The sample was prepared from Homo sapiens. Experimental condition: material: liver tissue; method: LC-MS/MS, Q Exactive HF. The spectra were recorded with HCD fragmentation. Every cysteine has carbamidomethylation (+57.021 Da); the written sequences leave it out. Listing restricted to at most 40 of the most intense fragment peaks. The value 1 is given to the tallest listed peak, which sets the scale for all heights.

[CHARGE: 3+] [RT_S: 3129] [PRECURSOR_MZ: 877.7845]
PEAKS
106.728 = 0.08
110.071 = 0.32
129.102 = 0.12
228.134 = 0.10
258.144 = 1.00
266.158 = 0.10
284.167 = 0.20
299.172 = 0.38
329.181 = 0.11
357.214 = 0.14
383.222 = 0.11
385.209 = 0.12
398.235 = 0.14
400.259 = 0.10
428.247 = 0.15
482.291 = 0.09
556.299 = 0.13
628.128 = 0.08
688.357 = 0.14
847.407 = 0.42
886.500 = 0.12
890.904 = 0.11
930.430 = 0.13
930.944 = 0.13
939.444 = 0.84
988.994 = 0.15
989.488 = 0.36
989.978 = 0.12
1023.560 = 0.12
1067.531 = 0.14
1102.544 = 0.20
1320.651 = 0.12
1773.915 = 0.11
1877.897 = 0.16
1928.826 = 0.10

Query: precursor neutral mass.
Neutral mass = 3 × (m/z − 1.00728) = 2630.332 Da.

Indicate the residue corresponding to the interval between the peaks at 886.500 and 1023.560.
The difference is 137.060, which corresponds to histidine (H), residue mass 137.059.

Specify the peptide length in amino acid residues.
The peptide is 25 residues long.

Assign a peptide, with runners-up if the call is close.
1) SGLVAAGVVPSPFEHCHVVTTTTHK (near certain)

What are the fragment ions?
m/z 110.071: Imm-H
m/z 129.102: y(1)-18
m/z 228.134: int. AGV
m/z 258.144: b(3)
m/z 266.158: y(2)-18
m/z 284.167: y(2)
m/z 299.172: int. VAAG
m/z 357.214: b(4)
m/z 385.209: y(7)-18^2+
m/z 428.247: b(5)
m/z 556.299: b(7)
m/z 688.357: y(6)
m/z 847.407: y(14)^2+
m/z 886.500: y(8)
m/z 930.430: y(16)-18^2+
m/z 930.944: y(16)-17^2+
m/z 939.444: y(16)^2+
m/z 988.994: y(17)^2+
m/z 1023.560: y(9)
m/z 1102.544: y(20)^2+
m/z 1320.651: y(11)
m/z 1877.897: y(16)

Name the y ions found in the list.
y2, y6, y8, y9, y11, y14, y16, y17 and y20.

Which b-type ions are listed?
b3, b4, b5 and b7.

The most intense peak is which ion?
The signal at m/z 258.144 is annotated b(3): the first 3 residues (SGL), charge 1+.